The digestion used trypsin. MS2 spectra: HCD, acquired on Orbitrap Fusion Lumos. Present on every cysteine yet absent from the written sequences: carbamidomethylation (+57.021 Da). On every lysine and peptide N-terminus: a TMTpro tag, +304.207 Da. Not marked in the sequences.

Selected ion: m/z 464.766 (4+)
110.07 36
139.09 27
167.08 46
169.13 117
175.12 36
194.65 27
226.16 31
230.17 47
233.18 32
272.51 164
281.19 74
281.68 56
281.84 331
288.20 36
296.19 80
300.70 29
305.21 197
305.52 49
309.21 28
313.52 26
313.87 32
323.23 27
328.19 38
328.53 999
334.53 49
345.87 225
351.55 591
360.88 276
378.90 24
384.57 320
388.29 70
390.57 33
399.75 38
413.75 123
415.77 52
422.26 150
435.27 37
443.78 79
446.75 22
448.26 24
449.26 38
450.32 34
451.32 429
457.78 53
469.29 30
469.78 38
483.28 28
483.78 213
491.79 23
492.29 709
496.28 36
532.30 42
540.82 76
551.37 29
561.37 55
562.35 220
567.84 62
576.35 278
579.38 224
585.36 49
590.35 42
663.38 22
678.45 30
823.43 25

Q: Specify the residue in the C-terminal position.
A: K, lysine.

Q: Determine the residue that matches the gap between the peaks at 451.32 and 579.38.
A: The gap amounts to 128.06; the matching residue is glutamine (Q) at residue mass 128.06.

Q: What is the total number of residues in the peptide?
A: The peptide has 10 residues.

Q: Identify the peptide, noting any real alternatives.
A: RRPEAS[Phospho]PVQK
Posterior probability: 99%

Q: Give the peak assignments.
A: 226.16 [y1++], 281.68 [y2-NH3++], 281.84 [b4+++], 300.70 [b2-NH3++], 305.21 [cleaved tag], 305.52 [b5+++], 309.21 [b2++], 413.75 [b4-NH3++], 422.26 [b4++], 449.26 [b5-NH3++], 451.32 [y1], 457.78 [b5++], 492.29 [b6-H3PO4++], 540.82 [b7-H3PO4++], 561.37 [y2-H2O], 562.35 [y2-NH3], 579.38 [y2], 590.35 [b8-H3PO4++], 678.45 [y3]

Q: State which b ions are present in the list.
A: b2, b4 and b5.

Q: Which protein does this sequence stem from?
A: MAP7 domain-containing protein 1 (MAP7D1, Q3KQU3), residues 405 to 414.

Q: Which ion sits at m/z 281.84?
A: The annotation at m/z 281.84 is b4+++, which stands for the first 4 residues (RRPE), charge 3+.

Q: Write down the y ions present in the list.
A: y1, y2 and y3.